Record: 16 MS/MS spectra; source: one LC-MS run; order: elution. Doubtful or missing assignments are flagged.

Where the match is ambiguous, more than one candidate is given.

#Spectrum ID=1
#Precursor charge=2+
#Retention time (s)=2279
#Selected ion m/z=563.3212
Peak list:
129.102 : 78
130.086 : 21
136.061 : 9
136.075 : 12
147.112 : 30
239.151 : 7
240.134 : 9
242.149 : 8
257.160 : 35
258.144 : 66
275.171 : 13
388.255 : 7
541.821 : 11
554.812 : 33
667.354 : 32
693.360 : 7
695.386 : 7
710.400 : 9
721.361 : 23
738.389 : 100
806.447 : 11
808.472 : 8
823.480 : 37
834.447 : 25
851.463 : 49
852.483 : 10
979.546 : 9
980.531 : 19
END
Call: [Carbamyl]-AREVPAAIQK (confidence 30%)
Marked peaks: b7 = 738.389, y1-H2O = 129.102, y2-NH3 = 258.144, b8 = 851.463, a8 = 823.480, y2-H2O = 257.160, precursor-NH3 2+ = 554.812, b6 = 667.354, y1 = 147.112, b8-NH3 = 834.447, b7-NH3 = 721.361, y1-NH3 = 130.086, y2 = 275.171, PAA internal = 240.134, IQ internal = 242.149, y3 = 388.255

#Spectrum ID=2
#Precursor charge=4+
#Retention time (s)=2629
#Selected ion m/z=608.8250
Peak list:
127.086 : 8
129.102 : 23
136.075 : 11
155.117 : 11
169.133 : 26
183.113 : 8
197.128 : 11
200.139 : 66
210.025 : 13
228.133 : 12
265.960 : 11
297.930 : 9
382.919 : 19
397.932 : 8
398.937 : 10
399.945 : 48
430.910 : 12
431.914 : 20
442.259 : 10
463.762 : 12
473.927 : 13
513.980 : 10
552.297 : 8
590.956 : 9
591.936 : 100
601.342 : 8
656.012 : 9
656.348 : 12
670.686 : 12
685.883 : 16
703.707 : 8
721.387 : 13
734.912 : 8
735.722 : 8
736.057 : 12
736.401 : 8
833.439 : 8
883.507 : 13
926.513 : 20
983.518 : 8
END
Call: none found

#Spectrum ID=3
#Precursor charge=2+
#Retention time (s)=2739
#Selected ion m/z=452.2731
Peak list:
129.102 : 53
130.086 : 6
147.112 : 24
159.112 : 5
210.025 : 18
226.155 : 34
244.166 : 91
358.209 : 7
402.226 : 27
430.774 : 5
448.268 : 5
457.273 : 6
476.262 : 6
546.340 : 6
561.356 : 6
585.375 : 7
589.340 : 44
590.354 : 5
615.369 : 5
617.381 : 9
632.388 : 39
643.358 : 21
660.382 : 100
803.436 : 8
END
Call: [Carbamyl]-RYILAPK (confidence 85%)
Marked peaks: b5 = 660.382, y2 = 244.166, y1-H2O = 129.102, b4 = 589.340, a5 = 632.388, y2-H2O = 226.155, y1 = 147.112, b5-NH3 = 643.358, y1-NH3 = 130.086, b3 = 476.262, a3 = 448.268

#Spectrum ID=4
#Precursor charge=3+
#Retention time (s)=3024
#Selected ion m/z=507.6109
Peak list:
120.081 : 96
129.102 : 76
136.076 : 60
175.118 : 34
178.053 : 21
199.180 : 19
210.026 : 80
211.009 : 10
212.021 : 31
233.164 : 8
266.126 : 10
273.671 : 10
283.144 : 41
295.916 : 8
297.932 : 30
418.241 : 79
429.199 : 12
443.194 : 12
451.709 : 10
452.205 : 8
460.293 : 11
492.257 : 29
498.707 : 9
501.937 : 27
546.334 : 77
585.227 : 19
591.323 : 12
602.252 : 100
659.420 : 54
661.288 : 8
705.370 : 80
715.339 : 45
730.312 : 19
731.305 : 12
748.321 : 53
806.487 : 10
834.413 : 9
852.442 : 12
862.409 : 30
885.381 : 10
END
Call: [Carbamyl]-REGTDLFLKSGVR (confidence 65%)
Marked peaks: b5 = 602.252, imm F = 120.081, y4 = 418.241, y5 = 546.334, y6 = 659.420, b6 = 715.339, y1 = 175.118, b7 = 862.409, precursor-NH3 3+ = 501.937, b5-NH3 = 585.227, y8 2+ = 460.293, y5 2+ = 273.671, y7 = 806.487, a7 = 834.413

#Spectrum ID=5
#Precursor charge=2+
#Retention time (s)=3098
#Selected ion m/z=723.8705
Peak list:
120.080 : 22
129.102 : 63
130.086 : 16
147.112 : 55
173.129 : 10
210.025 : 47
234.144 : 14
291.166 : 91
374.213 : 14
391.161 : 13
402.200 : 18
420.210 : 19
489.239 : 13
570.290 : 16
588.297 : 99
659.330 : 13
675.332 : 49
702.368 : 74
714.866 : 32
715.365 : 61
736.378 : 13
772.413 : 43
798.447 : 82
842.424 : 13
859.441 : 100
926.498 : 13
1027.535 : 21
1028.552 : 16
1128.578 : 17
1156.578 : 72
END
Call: [Carbamyl]-MRLNTLSPAEGSK (confidence 85%)
Marked peaks: b7 = 859.441, y6 = 588.297, y3 = 291.166, b10 = 1156.578, y1-H2O = 129.102, precursor-NH3 2+ = 715.365, y1 = 147.112, y7 = 675.332, b6 = 772.413, precursor-H2O 2+ = 714.866, b9 = 1027.535, y4 = 420.210, y4-H2O = 402.200, a10 = 1128.578, y1-NH3 = 130.086, y6-H2O = 570.290, y2 = 234.144, b5 = 659.330, b7-NH3 = 842.424

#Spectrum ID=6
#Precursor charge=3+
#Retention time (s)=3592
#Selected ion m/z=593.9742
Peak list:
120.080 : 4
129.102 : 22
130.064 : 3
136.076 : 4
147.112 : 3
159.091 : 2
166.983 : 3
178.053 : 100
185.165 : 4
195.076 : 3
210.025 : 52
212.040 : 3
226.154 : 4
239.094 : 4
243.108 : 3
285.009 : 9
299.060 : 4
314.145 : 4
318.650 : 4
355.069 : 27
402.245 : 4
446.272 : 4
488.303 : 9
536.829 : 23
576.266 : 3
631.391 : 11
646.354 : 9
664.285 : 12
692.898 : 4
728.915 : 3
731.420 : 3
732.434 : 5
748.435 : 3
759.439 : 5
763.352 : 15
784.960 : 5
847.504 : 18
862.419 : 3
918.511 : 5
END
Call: [Carbamyl]-RDWYVVDATGKTLGR (confidence 80%)
Marked peaks: b5 = 763.352, b4 = 664.285, y6 = 631.391, y7 = 732.434, y9 = 918.511, y8 2+ = 402.245, y4 = 446.272, imm Y = 136.076, b6 = 862.419, imm W = 159.091

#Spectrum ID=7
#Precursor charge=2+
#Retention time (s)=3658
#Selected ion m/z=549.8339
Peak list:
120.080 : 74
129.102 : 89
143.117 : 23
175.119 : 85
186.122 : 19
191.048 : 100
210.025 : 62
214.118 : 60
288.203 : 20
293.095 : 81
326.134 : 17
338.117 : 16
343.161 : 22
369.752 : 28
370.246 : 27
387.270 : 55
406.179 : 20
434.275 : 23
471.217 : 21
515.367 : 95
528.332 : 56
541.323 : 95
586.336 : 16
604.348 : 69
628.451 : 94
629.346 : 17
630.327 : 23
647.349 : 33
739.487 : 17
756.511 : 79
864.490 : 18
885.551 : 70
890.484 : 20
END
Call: [Carbamyl]-GLEQLKVIR (confidence 90%)
Marked peaks: y4 = 515.367, precursor-NH3 2+ = 541.323, y5 = 628.451, y1 = 175.119, y6 = 756.511, y7 = 885.551, b2 = 214.118, y3 = 387.270, y3-NH3 = 370.246, y7-H2O 2+ = 434.275, b3 = 343.161, b4 = 471.217, y2 = 288.203, a2 = 186.122, y6-NH3 = 739.487

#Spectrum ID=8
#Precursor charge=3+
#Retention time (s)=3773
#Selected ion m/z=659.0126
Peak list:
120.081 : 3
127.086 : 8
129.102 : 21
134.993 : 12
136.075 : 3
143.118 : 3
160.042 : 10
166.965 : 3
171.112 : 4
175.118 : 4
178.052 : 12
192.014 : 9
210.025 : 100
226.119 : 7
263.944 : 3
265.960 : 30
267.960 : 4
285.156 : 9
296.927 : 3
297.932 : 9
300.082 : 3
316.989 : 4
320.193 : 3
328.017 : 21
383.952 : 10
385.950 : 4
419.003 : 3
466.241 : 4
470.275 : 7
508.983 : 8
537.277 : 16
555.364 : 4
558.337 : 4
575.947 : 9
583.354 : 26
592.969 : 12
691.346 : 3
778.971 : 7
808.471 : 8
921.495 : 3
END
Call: VANLGSLGDQVNVK[Carbamyl]AGYAR (confidence 40%)
Marked peaks: y5 = 537.277, b3 = 285.156, y4 = 466.241, b2 = 171.112, y1 = 175.118, y6-NH3 = 691.346, y8 = 921.495, a2 = 143.118, imm Y = 136.075

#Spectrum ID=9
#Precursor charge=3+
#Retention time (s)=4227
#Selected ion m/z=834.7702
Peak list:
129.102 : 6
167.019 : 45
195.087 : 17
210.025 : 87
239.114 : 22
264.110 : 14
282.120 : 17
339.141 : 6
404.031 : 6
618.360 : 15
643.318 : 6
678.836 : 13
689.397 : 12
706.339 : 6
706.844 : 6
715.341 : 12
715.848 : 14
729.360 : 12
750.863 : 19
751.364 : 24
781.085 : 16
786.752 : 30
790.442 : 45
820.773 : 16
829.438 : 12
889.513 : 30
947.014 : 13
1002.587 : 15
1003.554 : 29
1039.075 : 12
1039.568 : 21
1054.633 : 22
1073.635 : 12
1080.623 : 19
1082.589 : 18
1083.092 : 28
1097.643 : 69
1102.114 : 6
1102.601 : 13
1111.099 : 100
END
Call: [Carbamyl]-THGSALFTRGETQALVTATLGTAR (confidence 35%)
Marked peaks: y22 2+ = 1111.099, y8 = 790.442, y9 = 889.513, y23 3+ = 786.752, y19 2+ = 1003.554, y21 2+ isotope = 1083.092, b14 2+ isotope = 751.364, b14 2+ = 750.863, y21 2+ = 1082.589, b2 = 282.120, HG internal = 195.087, y10 = 1002.587, y6 = 618.360, b13 2+ isotope = 715.848, b2-H2O = 264.110, y18 2+ = 947.014, b13 2+ = 715.341, y11 = 1073.635, y7 = 689.397, y20 2+ = 1039.075, b13-H2O 2+ isotope = 706.844, b13-H2O 2+ = 706.339, b3 = 339.141

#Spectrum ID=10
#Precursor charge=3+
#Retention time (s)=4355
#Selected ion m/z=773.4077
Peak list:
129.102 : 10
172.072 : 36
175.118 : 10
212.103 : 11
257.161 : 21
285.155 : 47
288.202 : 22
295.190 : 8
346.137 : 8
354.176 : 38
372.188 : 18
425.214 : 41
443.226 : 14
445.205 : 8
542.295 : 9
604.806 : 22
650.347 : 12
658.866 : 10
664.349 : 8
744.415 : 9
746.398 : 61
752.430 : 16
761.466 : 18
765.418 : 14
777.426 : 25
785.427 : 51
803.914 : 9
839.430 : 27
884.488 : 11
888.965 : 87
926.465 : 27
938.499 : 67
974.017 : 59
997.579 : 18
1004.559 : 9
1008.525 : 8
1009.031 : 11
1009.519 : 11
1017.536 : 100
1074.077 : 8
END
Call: [Carbamyl]-GALSAVVADSRGVTVDKMTELR (confidence 85%)
Marked peaks: y19 2+ = 1017.536, y16 2+ = 888.965, y17 2+ = 938.499, y13 2+ = 746.398, y18 2+ = 974.017, b3 = 285.155, b5-H2O = 425.214, b4-H2O = 354.176, b2 = 172.072, y15 2+ = 839.430, y6 = 777.426, y2 = 288.202, a3 = 257.161, b4 = 372.188, b5 = 443.226, y19-H2O 2+ isotope = 1009.031, y1 = 175.118, y14 2+ = 803.914, b6 = 542.295, y20 2+ = 1074.077, b14 2+ = 664.349, y19-H2O 2+ = 1008.525

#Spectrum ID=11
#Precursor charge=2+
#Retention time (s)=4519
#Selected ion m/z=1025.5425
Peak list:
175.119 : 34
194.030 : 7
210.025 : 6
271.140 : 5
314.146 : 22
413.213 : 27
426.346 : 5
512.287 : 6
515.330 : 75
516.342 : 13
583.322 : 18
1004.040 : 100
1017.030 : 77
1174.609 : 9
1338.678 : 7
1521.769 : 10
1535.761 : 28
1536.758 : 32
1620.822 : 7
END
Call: [Carbamyl]-GVNVVALYGGQRYDVQLR (confidence 40%)
Marked peaks: precursor-NH3 2+ = 1017.030, y4 = 515.330, y1 = 175.119, b14 isotope = 1536.758, b14 = 1535.761, b4 = 413.213, b3 = 314.146, b6 = 583.322, y13-NH3 = 1521.769, b5 = 512.287

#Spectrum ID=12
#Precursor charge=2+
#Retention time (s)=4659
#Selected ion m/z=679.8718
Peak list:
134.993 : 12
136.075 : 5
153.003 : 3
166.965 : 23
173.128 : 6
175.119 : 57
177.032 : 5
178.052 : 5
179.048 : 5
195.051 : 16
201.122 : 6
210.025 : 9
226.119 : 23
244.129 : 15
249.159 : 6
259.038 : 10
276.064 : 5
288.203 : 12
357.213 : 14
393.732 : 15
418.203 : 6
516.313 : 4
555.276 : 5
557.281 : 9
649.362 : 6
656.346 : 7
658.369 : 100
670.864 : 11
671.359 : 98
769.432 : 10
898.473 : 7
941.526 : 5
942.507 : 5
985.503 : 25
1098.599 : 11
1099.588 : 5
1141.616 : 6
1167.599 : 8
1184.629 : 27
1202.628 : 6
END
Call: [Carbamyl]-SILSELVRQDR (confidence 90%)
Marked peaks: precursor-NH3 2+ = 671.359, y1 = 175.119, b10 = 1184.629, y8-NH3 = 985.503, b2-H2O = 226.119, b2 = 244.129, y6 2+ = 393.732, b3 = 357.213, y9-NH3 = 1098.599, precursor-H2O 2+ = 670.864, y6-NH3 = 769.432, y4-NH3 = 557.281, b10-NH3 = 1167.599, y5-NH3 = 656.346, y7-NH3 = 898.473, LS-CO internal = 173.128, y3 = 418.203, LS internal = 201.122, b5-H2O = 555.276

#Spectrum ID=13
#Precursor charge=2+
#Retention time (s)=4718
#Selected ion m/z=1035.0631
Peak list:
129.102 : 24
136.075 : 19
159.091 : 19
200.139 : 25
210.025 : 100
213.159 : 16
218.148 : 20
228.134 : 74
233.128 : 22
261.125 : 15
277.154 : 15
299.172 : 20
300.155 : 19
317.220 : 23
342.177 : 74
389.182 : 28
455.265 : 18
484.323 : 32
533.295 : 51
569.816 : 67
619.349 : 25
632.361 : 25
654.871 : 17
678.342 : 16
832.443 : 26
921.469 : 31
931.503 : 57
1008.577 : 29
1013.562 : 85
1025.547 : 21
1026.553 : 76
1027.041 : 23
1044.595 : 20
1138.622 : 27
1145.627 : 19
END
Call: [Carbamyl]-ALNLQDKQAIVAEVSEVAK (confidence 80%)
Marked peaks: precursor-NH3 2+ = 1026.553, b3 = 342.177, b2 = 228.134, b10 2+ = 569.816, y9 = 931.503, y5 = 533.295, b10 = 1138.622, y8 = 832.443, y6 = 632.361, a2 = 200.139, b11 2+ = 619.349, y1-H2O = 129.102, y3 = 317.220, b9 = 1025.547, y10 = 1044.595, y2 = 218.148, VAE internal = 300.155, b4 = 455.265, b12 2+ = 654.871, IV internal = 213.159

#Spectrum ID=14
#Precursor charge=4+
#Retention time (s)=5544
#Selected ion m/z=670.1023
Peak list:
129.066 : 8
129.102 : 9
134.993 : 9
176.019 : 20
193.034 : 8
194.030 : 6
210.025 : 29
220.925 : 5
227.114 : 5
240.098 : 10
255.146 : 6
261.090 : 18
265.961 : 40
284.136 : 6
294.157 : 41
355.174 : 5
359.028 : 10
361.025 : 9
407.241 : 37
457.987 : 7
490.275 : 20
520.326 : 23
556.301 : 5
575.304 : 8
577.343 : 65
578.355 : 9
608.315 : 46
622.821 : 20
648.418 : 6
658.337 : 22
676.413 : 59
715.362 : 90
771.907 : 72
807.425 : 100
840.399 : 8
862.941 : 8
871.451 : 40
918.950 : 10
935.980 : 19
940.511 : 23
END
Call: [Carbamyl]-LHILGVMEQAINAPRGDISEFAPR (confidence 90%)
Marked peaks: y15 2+ = 807.425, y13 2+ = 715.362, y14 2+ = 771.907, b5 = 577.343, b6 = 676.413, b2 = 294.157, y16 2+ = 871.451, b3 = 407.241, b4 = 520.326, y12 2+ = 658.337, y4 = 490.275, y11 2+ = 622.821, y17 2+ = 935.980, ME internal = 261.090, a1 = 129.102, y16-NH3 2+ = 862.941, y2-NH3 = 255.146, a6 = 648.418

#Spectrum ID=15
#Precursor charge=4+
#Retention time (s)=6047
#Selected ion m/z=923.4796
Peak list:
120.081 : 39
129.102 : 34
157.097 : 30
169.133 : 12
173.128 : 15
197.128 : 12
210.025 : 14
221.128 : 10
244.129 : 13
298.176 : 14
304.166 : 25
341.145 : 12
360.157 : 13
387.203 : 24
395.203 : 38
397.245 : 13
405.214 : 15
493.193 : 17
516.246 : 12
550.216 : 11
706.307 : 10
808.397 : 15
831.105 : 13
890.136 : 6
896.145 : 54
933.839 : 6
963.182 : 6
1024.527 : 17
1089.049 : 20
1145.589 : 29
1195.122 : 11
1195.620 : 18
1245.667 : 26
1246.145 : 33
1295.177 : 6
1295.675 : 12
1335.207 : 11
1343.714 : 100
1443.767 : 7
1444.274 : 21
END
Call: [Carbamyl]-IFTEDGVSIPVTVIEVEANRVTQVKDLANDGYR (confidence 40%)
Marked peaks: y24 2+ = 1343.714, y24 3+ = 896.145, imm F = 120.081, y3 = 395.203, a1 = 129.102, b1 = 157.097, y20 2+ = 1145.589, b2 = 304.166, b3-H2O = 387.203, y26 2+ isotope = 1444.274, y19 2+ = 1089.049, y21 2+ isotope = 1195.620, FTED internal = 493.193, y18 2+ = 1024.527, b3 = 405.214, y7 = 808.397, SIP internal = 298.176, KD internal = 244.129, VSIP internal = 397.245, PV-CO internal = 169.133, PV internal = 197.128, y23 2+ isotope = 1295.675, b4-H2O = 516.246, y24-NH3 2+ = 1335.207, y21 2+ = 1195.122, b6 = 706.307, y26 2+ = 1443.767, y23 2+ = 1295.177, y25 3+ = 933.839

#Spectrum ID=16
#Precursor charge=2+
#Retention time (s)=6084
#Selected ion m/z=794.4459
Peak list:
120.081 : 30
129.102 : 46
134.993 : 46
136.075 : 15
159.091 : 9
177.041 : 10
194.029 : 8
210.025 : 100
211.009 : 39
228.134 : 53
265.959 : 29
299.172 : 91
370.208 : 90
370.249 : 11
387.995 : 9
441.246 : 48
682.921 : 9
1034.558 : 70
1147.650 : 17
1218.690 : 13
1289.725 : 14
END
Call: [Carbamyl]-ALAAALGQIEKQFGK (confidence 35%)
Marked peaks: b3 = 299.172, b4 = 370.208, y9 = 1034.558, b2 = 228.134, b5 = 441.246, y1-H2O = 129.102, imm F = 120.081, y10 = 1147.650, y12 = 1289.725, y11 = 1218.690

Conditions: Proteins were proteolysed with trypsin. Instrument = Q Exactive Plus.